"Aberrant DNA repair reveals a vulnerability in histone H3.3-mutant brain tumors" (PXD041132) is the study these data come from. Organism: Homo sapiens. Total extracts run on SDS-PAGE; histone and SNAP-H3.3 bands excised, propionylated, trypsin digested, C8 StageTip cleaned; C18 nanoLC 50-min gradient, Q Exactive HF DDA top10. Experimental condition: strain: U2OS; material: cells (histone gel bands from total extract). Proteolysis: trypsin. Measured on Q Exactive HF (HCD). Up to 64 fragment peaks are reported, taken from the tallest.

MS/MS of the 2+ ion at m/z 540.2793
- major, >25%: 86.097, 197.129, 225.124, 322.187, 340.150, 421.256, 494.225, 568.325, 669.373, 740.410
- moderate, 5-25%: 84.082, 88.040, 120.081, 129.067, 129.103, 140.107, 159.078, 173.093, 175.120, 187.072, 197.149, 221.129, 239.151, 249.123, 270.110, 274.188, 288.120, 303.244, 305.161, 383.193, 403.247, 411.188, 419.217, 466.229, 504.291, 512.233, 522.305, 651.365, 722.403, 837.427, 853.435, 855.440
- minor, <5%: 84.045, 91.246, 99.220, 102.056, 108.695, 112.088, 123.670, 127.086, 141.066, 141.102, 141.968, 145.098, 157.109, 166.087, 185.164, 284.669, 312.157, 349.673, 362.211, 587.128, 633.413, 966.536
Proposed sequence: (pyro)-QIDATFVRF
ID confidence: 99%
Modified residues: cyclisation to pyroglutamate on the N-terminus; Molecular formula: C51H74N12O14; Theoretical neutral mass: 1078.5447 Da; Error: -0.6 ppm; From protein: Protein phosphatase 1 regulatory subunit 7 (PPP1R7, Q15435); Neutral mass: 1078.544 Da; Stretches of unproven order: Q1-I2
Fragment annotation:
166.087,y_1
322.187,y_2
421.256,y_3
568.325,y_4
284.669,y_4++
669.373,y_5
740.410,y_6
855.440,y_7
225.124,b_2
340.150,b_3
411.188,b_4
512.233,b_5
305.161,y_2-NH3
403.247,y_3-H2O
651.365,y_5-H2O
722.403,y_6-H2O
837.427,y_7-H2O
419.217,y_7-H2O++
494.225,b_5-H2O
84.045,a_1
197.129,a_2
312.157,a_3
383.193,a_4
145.098,internal-AT-CO
159.078,internal-DA-CO
173.093,internal-AT
187.072,internal-DA
221.129,internal-TF-CO
249.123,internal-TF
270.110,internal-DAT-H2O
288.120,internal-DAT
504.291,internal-TFVR
86.097,imm L/I
88.040,imm D
112.088,imm R-NH3
120.081,imm F